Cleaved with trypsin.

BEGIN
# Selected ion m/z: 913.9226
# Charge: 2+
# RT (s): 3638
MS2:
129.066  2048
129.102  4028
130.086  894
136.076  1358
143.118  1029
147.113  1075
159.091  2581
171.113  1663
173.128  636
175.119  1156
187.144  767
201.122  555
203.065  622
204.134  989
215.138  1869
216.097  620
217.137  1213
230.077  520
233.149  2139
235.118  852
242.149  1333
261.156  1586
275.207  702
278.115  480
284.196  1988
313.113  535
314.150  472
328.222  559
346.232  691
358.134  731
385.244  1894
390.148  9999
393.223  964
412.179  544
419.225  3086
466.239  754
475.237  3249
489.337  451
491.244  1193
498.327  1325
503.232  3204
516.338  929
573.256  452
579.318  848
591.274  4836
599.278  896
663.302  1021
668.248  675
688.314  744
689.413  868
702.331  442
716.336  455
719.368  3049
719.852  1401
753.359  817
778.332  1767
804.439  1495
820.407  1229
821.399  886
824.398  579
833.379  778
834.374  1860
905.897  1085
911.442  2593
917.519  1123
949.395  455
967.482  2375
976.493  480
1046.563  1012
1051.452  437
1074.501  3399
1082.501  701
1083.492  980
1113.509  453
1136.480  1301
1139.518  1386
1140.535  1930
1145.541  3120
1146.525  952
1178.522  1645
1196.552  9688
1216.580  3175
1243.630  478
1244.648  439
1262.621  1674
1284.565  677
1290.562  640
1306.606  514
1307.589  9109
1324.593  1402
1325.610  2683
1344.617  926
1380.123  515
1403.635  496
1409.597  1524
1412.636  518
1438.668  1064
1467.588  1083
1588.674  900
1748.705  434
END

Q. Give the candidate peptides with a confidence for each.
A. (-17.03)-QFMIQGGDFTKGDGTGGK, 99%

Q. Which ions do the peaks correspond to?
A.
mz,ion
147.11,y1 +K
204.13,y2 +G
261.16,y3 +G
419.23,y5 +GT
591.27,y7 +GD
719.37,y8 +K
820.41,y9 +T
967.48,y10 +F
1082.50,y11 +D
1139.52,y12 +G
1196.55,y13 +G
390.15,b3 +(-17.03)-QFM
503.23,b4 +I
688.31,b6 +QG
129.10,y1-H2O
130.09,y1-NH3
573.26,y7-H2O
702.33,y8-NH3
475.24,y10-H2O++
1306.61,y14-H2O
1307.59,y14-NH3
216.10,GTG internal
230.08,GGD internal
242.15,IQ internal
358.13,QGGD internal